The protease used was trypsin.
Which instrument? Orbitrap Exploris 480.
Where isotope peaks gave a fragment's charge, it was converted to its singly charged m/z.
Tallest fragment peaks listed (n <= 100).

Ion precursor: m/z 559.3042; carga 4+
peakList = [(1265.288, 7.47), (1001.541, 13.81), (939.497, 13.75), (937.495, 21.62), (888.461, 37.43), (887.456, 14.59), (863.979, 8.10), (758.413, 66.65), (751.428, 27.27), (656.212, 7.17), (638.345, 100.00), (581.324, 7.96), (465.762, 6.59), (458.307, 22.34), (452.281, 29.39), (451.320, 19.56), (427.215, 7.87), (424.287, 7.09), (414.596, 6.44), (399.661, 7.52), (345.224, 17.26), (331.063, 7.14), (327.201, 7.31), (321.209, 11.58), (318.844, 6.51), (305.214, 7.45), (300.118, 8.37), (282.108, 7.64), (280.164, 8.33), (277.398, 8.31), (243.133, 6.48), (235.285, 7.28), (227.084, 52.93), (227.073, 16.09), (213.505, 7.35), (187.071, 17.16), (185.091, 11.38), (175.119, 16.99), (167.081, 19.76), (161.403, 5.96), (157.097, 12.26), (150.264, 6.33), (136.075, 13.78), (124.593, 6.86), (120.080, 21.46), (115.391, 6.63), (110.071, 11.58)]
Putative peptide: [+304.2071]-FEGIADPSLLEGGGELGIR
Confidence in the match: confident, 99%
Molecular formula: C93[13C]7H161N23[15N]2O32 | Calculated mass: 2233.1915 Da | Precursor mass error: -1.7 ppm | Explained intensity: 58% | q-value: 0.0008 | Neutral mass: 2233.188 Da
Fragment ions:
b3+ 638.345
y8+ 758.413
b1+ 452.281
b4+ 751.428
y4+ 458.307
b6+ 937.495
imm F 120.080
int PS-H2O 167.081
y3+ 345.224
int EG 187.071
y1+ 175.119
y9+ 887.456
int PS-CO 157.097
int PS 185.091
int DPS 300.118
b2+ 581.324
int DPS-H2O 282.108
cleaved tag 305.214
a1+ 424.287
int LE 243.133